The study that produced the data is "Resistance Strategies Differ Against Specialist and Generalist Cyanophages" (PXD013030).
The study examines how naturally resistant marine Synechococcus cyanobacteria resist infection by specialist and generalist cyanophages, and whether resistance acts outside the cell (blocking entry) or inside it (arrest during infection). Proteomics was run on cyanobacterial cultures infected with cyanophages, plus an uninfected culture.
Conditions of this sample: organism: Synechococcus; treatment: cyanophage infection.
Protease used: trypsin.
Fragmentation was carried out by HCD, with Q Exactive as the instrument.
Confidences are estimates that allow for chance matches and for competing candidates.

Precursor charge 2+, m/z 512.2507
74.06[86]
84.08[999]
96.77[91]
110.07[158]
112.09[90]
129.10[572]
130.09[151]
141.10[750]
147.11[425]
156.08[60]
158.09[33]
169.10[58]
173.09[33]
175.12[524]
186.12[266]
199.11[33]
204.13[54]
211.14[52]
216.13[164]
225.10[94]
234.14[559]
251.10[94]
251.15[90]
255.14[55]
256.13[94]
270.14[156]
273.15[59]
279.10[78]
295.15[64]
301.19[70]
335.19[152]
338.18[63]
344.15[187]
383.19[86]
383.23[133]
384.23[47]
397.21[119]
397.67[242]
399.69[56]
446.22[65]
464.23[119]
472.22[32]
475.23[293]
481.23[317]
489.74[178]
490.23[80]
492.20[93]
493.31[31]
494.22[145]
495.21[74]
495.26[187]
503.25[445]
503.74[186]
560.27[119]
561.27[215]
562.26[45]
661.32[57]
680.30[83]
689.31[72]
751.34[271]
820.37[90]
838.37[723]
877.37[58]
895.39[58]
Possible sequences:
1. K(cam)SATDETSK, probability 55%
2. (cam)-KSATDETSK, probability 35%
The fragments leave the site open.
Ions assigned (first sequence):
* 74.06 = imm T
* 84.08 = imm K-NH3
* 129.10 = y1-H2O
* 130.09 = y1-NH3
* 147.11 = y1
* 216.13 = y2-H2O
* 234.14 = y2
* 255.14 = b2-H2O
* 256.13 = b2-NH3
* 273.15 = b2
* 335.19 = y3
* 446.22 = y4-H2O
* 464.23 = y4
* 503.25 = precursor-H2O 2+
* 503.74 = precursor-NH3 2+
* 560.27 = b5
* 680.30 = y6
* 689.31 = b6
* 751.34 = y7
* 820.37 = y8-H2O
* 838.37 = y8
* 877.37 = b8